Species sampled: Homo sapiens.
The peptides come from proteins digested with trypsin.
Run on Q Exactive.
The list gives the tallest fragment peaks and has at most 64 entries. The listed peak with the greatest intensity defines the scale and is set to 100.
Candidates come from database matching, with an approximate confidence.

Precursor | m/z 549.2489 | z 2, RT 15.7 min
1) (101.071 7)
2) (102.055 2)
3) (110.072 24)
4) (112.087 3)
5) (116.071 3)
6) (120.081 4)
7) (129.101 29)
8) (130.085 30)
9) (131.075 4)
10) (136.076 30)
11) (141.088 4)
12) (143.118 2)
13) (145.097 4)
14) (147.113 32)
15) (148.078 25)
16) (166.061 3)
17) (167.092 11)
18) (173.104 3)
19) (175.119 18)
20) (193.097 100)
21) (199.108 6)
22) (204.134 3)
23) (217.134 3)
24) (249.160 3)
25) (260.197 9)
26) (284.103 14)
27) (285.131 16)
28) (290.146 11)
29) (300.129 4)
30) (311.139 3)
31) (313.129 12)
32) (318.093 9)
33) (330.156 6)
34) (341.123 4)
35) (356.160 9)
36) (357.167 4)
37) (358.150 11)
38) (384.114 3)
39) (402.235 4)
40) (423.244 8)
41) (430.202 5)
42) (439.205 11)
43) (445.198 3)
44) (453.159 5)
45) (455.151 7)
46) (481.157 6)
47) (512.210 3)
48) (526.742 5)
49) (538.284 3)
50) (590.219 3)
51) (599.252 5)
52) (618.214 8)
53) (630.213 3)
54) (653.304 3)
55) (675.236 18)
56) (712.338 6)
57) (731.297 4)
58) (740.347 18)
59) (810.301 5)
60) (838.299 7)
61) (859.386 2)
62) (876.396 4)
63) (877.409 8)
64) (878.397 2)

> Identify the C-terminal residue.
The residue is lysine (K).

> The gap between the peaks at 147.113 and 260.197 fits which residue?
A residue mass of 113.084, that of leucine or isoleucine (L/I), matches the observed gap of 113.084.

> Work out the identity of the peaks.
y1 = 147.113, y2 = 260.197, y4 = 538.284, y6 = 740.347, y7 = 877.409, y7(2+) = 439.205, b2 = 358.150, b5 = 675.236, b6 = 838.299, y1-18 = 129.101, y1-17 = 130.085, y7-18 = 859.386, y7-18(2+) = 430.202, a1 = 193.097, a2 = 330.156, a6 = 810.301, int. SDD = 318.093, int. HSDD = 455.151, int. SDDY = 481.157, imm(H) = 110.072, imm(Y) = 136.076

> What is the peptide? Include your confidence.
[+57.0215]-YHSDDYIK
Confidence: very likely